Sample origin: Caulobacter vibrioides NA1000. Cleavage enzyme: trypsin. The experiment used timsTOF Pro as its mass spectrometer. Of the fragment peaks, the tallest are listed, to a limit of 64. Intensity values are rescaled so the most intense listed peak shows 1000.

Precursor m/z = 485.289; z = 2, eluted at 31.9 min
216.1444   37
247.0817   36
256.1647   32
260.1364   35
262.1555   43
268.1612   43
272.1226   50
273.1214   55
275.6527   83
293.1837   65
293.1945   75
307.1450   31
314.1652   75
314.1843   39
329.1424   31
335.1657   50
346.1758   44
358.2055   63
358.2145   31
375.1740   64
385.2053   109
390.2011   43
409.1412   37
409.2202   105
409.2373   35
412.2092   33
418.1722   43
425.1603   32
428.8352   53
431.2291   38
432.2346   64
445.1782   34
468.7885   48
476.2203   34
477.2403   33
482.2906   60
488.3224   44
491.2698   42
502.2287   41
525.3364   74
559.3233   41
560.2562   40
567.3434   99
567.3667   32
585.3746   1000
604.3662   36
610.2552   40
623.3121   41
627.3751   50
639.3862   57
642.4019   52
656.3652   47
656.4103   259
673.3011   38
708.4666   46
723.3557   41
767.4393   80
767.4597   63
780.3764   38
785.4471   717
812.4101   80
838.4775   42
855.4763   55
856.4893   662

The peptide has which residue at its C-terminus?
Arginine, R.

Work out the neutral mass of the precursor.
Subtract 1.00728 from the m/z and multiply the result by 2: 968.563 Da.

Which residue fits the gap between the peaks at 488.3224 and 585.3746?
Gap 97.0522: proline (P), residue mass 97.0528.

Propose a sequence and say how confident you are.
{"IAEAPLSLR": "99%"}

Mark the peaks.
488.32 -> y4; 585.37 -> y5; 293.19 -> y5++; 656.41 -> y6; 785.45 -> y7; 856.49 -> y8; 314.17 -> b3; 385.21 -> b4; 358.21 -> y3-NH3; 567.37 -> y5-H2O; 639.39 -> y6-NH3; 767.44 -> y7-H2O; 838.48 -> y8-H2O; 272.12 -> int(AEA)